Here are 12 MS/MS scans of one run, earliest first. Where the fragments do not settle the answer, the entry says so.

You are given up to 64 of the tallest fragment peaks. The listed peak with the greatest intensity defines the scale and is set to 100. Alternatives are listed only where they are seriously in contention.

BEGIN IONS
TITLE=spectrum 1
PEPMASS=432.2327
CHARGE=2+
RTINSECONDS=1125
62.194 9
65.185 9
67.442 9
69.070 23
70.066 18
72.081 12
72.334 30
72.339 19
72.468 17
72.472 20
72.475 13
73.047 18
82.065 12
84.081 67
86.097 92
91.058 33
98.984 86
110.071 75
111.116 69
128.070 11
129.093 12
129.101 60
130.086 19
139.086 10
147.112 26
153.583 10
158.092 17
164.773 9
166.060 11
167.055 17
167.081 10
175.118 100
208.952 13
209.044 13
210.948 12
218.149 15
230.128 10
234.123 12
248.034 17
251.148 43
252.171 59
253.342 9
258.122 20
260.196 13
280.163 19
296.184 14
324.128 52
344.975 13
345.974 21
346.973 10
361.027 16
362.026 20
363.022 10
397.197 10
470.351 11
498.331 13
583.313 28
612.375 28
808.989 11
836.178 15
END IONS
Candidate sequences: unknown

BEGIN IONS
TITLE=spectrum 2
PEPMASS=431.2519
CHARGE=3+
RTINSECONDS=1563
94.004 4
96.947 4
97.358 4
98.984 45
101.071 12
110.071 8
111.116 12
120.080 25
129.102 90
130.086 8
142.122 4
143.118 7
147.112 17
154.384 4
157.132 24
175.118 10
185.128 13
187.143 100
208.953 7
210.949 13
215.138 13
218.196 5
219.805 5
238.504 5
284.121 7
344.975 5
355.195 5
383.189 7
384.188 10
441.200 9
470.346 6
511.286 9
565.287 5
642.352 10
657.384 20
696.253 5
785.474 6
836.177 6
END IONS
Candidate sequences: unidentified

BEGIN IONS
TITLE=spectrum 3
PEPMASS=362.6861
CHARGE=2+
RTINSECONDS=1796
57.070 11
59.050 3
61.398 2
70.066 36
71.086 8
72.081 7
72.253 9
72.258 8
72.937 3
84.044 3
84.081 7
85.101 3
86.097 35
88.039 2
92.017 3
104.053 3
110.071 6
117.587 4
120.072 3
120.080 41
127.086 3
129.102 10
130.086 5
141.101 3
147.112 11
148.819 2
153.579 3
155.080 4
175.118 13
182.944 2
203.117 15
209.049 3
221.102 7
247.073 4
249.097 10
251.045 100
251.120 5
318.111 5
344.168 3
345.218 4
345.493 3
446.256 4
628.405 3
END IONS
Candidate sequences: no confident match

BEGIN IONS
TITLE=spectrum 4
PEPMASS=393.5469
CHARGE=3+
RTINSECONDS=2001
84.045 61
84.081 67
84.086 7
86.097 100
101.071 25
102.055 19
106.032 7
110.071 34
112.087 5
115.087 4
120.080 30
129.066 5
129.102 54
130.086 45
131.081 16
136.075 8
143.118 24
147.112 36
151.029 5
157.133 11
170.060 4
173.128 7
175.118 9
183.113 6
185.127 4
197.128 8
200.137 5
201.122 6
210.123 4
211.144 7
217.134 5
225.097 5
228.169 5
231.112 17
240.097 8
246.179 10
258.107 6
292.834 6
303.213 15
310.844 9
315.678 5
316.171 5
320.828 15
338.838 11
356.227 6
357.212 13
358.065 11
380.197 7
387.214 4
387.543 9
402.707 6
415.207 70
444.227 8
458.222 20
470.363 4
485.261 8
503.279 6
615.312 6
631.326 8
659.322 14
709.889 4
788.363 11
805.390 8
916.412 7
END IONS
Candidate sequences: {"QFRPFEQVK": "90%"}
Elemental formula: C55H83N15O14
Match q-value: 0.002
Peaks accounted for:
415.207	b3-17
84.081	imm. K-17
84.045	imm. E-18
129.102	y1-18
130.086	y1-17
147.112	y1
120.080	imm. F
101.071	a1
458.222	b7-18(2+)
102.055	imm. E
659.322	b5-17
357.212	y3-17
788.363	b6-17
246.179	y2
387.543	p-18(3+)
805.390	b6
356.227	y3-18
503.279	y4
112.087	imm. R-17
228.169	y2-18

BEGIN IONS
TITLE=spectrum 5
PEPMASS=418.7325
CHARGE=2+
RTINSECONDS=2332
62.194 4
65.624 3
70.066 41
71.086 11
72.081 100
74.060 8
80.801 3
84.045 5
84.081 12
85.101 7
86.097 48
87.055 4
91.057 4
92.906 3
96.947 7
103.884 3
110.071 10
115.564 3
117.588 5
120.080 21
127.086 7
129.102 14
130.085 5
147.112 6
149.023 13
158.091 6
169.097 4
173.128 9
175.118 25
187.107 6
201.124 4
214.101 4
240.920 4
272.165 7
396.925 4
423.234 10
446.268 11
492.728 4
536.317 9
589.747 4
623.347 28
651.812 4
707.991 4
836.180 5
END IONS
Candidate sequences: {"GGVSLFTR": "70%"}
Peaks accounted for:
72.081	imm. V
86.097	imm. L/I
623.347	y5
175.118	y1
120.080	imm. F
423.234	y3
536.317	y4
173.128	SL-28 internal
74.060	imm. T
187.107	VS internal
158.091	y1-17
87.055	a2
201.124	SL internal
169.097	VS-18 internal

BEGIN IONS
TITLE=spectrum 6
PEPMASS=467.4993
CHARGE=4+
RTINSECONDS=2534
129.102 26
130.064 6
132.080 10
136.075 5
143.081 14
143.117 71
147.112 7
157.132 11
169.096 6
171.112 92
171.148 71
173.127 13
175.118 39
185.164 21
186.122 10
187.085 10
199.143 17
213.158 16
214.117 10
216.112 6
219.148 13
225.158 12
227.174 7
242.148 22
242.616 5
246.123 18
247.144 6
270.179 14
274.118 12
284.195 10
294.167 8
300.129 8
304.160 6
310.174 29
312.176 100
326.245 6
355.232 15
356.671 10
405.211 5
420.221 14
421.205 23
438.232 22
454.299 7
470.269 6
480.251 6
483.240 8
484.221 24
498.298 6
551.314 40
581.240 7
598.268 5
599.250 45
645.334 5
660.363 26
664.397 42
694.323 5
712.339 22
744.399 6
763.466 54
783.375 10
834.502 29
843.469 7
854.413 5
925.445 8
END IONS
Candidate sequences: none found

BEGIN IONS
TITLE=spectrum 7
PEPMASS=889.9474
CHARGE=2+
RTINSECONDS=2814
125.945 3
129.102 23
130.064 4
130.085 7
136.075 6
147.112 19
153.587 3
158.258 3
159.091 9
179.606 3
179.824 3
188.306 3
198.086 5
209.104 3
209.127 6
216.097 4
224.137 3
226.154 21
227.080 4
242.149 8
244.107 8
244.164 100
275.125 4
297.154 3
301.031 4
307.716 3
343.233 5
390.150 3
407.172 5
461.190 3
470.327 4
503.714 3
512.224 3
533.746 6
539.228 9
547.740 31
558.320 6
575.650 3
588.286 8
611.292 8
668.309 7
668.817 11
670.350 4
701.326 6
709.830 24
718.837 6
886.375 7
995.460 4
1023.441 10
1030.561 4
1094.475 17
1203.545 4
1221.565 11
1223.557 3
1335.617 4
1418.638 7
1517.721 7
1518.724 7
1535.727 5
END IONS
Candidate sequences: unassigned

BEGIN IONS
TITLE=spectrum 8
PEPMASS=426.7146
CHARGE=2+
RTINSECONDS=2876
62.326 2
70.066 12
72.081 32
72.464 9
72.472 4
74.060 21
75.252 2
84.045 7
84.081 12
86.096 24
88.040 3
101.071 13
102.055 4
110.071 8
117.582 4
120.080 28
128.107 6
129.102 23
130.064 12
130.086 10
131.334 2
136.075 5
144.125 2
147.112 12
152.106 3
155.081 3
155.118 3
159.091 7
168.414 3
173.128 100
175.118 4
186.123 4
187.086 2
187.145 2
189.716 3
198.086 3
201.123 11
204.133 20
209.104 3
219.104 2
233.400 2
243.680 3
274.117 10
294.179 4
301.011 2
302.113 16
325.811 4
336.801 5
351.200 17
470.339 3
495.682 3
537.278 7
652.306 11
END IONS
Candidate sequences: {"TVDWFGK": "60%", "SLDWFGK": "30%"}
Peaks accounted for, taking the likeliest candidate:
173.128	a2
72.081	imm. V
120.080	imm. F
129.102	y1-18
74.060	a1
204.133	y2
351.200	y3
302.113	DW internal
147.112	y1
84.081	imm. K-17
652.306	y5
201.123	b2
274.117	DW-28 internal
130.086	y1-17
159.091	imm. W
537.278	y4
186.123	y2-18
88.040	imm. D

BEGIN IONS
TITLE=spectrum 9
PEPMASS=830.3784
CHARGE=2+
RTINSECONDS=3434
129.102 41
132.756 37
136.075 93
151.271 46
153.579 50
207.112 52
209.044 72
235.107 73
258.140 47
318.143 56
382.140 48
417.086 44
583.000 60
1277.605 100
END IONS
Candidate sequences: unassigned

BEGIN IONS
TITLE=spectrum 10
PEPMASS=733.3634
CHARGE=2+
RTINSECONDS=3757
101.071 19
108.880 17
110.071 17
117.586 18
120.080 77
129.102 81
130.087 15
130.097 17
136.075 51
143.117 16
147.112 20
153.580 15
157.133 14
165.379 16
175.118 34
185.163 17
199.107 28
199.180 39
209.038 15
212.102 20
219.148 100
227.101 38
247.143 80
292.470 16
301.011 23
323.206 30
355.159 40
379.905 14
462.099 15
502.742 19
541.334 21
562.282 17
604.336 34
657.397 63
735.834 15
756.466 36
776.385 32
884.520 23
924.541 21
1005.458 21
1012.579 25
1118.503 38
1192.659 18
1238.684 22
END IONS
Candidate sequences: unassigned

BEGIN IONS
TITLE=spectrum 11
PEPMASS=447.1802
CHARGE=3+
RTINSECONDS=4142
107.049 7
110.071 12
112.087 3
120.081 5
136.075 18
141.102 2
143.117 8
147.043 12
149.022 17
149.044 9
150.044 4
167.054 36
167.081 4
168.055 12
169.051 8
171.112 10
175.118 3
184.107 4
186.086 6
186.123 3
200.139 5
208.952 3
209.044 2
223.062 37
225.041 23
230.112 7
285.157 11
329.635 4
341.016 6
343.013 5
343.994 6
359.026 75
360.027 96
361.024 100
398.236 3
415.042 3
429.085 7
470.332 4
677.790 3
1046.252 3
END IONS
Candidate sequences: no confident match

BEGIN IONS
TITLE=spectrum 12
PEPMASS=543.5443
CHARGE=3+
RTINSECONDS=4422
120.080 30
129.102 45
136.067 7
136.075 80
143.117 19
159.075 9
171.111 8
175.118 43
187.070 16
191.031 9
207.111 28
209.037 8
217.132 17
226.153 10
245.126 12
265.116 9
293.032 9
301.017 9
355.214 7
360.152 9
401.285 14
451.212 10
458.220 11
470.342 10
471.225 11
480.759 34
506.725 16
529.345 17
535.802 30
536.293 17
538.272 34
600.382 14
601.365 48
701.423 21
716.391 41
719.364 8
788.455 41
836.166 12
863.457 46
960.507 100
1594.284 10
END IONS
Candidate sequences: no confident match

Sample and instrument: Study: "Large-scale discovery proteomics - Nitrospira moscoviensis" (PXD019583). This one is from Nitrospira moscoviensis. The peptides come from proteins digested with trypsin. Instrument = Q Exactive.